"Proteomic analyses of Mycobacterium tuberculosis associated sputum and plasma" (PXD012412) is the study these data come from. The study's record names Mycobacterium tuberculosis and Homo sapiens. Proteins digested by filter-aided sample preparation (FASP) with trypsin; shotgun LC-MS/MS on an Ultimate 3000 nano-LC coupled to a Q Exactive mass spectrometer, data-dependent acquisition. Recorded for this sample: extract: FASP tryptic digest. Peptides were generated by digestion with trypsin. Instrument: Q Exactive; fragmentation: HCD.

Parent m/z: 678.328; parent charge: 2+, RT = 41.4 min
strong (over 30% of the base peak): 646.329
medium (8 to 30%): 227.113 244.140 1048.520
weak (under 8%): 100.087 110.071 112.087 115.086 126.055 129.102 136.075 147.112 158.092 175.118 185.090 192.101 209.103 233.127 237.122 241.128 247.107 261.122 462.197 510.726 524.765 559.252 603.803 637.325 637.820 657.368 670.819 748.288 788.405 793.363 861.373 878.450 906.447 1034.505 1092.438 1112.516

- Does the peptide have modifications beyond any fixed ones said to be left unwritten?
  Yes, the peptide bears oxidation on M10.

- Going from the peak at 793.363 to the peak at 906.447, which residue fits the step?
  Gap: 113.084 | Match: leucine or isoleucine (L/I) | Residue mass: 113.084

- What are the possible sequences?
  {"SRPYMASLQM(+15.99)R": "almost certain"}

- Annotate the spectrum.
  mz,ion
175.118,y1
1112.516,y9
244.140,b2
793.363,b7
906.447,b8
1034.505,b9
158.092,y1-17
657.368,y6-64
788.405,y7-64
1048.520,y9-64
227.113,b2-17
878.450,a8
646.329,prec-64^2
112.087,R-17 immonium
136.075,Y immonium